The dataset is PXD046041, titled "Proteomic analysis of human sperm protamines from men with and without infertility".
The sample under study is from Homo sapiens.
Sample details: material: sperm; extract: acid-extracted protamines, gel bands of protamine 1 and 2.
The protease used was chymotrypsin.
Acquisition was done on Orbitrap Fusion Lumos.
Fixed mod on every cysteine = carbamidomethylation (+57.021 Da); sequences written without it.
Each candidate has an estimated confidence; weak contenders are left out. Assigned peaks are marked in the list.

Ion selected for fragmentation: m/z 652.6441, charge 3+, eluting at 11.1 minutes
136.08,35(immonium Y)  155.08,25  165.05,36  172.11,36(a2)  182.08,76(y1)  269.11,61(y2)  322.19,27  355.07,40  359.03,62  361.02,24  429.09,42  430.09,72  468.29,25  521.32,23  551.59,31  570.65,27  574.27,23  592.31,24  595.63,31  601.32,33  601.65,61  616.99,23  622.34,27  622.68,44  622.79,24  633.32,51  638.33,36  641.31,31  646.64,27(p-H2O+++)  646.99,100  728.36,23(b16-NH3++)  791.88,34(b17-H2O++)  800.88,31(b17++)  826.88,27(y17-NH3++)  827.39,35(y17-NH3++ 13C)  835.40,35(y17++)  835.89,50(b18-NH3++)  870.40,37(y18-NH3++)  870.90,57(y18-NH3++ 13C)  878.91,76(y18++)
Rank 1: QASASGAQKGRTQGGSQSSY, high
Modifications: none | Formula: C77H126N28O32 | Monoisotopic mass: 1954.9093 Da | Precursor error: +0.6 ppm | Explained intensity: 40% | Bonds covered: 5 of 19 | Source protein: Semenogelin-2 (SEMG2, Q02383) | Residues: 175-194 | Organism: Homo sapiens | Cleavage: one end was not made by the enzyme | Stretches of unproven order: Q1-A2, A4-Q17